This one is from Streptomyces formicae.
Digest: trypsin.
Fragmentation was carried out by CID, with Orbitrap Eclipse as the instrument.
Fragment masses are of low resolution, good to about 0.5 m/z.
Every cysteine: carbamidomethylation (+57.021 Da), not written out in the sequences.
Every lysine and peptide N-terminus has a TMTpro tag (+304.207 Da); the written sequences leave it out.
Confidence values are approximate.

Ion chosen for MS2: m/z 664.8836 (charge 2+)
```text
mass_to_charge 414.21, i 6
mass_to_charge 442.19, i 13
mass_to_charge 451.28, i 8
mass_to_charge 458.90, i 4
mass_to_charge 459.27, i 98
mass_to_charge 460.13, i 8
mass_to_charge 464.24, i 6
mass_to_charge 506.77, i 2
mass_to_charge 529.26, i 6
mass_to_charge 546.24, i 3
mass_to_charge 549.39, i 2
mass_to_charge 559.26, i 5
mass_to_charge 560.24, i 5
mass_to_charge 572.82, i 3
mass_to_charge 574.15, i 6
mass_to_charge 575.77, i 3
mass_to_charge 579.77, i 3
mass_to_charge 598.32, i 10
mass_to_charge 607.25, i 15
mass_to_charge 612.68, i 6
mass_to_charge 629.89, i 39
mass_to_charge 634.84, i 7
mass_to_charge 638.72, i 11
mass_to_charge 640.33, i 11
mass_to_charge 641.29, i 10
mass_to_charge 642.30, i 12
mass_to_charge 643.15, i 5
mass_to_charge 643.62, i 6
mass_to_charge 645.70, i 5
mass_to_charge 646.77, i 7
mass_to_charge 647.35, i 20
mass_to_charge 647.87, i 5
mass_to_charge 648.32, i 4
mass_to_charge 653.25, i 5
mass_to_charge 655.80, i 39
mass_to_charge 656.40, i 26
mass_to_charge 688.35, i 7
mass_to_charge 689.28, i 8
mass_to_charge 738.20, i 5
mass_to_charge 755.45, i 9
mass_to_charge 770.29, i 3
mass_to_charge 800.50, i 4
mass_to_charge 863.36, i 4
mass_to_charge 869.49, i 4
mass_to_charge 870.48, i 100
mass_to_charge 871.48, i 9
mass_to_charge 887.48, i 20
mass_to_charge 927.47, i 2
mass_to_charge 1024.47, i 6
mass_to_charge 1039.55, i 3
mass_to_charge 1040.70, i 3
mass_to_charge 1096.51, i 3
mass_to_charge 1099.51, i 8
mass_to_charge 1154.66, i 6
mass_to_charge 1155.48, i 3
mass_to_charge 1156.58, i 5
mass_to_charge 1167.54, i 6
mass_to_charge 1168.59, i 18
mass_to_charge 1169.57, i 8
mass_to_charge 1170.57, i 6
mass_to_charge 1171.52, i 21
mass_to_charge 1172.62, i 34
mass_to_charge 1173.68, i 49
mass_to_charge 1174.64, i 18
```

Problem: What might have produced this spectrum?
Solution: HSLIDGINR
Match probability: 0.99

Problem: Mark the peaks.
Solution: 459.27: y4+, 800.50: y7+, 887.48: y8+, 529.26: b2+, 642.30: b3+, 755.45: b4+, 870.48: b5+, 927.47: b6+, 1040.70: b7+, 1154.66: b8+, 869.49: y8-H2O+, 414.21: a1+, 442.19: b1+ or y4-NH3+, 655.80: precursor-H2O++, 460.13: y4+ M+1, 643.15: b3+ M+1, 871.48: b5+ M+1, 1155.48: b8+ M+1

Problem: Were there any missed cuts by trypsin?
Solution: There are none.